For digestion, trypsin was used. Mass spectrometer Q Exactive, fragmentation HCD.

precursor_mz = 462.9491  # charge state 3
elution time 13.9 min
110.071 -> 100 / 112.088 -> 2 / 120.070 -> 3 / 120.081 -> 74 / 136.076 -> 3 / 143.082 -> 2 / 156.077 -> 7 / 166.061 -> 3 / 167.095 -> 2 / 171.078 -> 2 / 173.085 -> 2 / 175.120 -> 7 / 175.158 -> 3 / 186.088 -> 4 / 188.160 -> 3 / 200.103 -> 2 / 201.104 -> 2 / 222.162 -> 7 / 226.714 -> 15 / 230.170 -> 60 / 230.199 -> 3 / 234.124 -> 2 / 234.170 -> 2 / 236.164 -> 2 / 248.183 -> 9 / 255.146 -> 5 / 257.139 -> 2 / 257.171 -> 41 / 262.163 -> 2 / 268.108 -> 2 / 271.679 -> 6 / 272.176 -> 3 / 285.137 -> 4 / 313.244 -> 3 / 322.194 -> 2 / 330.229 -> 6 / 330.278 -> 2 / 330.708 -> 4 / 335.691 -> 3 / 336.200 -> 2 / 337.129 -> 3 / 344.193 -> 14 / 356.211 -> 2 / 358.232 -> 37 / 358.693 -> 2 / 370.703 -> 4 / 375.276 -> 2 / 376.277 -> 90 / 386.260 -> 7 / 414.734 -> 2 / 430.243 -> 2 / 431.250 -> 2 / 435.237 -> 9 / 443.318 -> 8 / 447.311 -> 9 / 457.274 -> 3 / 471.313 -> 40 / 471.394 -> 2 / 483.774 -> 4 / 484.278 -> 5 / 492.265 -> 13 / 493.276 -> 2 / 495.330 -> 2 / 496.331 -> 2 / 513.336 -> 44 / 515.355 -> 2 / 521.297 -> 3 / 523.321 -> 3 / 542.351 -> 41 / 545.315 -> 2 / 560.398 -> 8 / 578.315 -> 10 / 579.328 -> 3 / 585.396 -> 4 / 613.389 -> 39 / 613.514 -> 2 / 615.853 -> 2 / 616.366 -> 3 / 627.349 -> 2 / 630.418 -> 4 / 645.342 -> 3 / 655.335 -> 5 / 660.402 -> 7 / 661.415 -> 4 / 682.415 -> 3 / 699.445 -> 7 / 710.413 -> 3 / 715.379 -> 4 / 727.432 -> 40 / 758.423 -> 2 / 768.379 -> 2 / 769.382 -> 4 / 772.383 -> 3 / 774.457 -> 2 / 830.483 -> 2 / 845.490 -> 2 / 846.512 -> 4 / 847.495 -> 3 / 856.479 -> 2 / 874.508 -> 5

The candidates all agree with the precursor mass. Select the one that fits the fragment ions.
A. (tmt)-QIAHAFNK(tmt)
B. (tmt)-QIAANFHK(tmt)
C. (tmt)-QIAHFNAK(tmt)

Choose B, (tmt)-QIAANFHK(tmt).

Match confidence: secure
Marked peaks: 110.071: H immonium, 376.277: y1, 120.081: F immonium, 230.170: cleaved tag, 513.336: y2, 542.351: b3, 257.171: y2^2+, 727.432: b5, 471.313: b2, 613.389: b4, 358.232: b1, 443.318: a2, 660.402: y3, 699.445: a5, 330.229: a1, 874.508: b6, 186.088: internal AN, 846.512: a6, 330.708: y3^2+, 661.415: y3 13C, 585.396: a4, 285.137: internal FH, 457.274: prec-NH3^3+, 710.413: b5-NH3, 143.082: internal AA, 845.490: y5, 774.457: y4, 257.139: internal FH-CO, 322.194: y3-NH3^2+, 414.734: y5-NH3^2+, 495.330: y2-H2O, 856.479: b6-H2O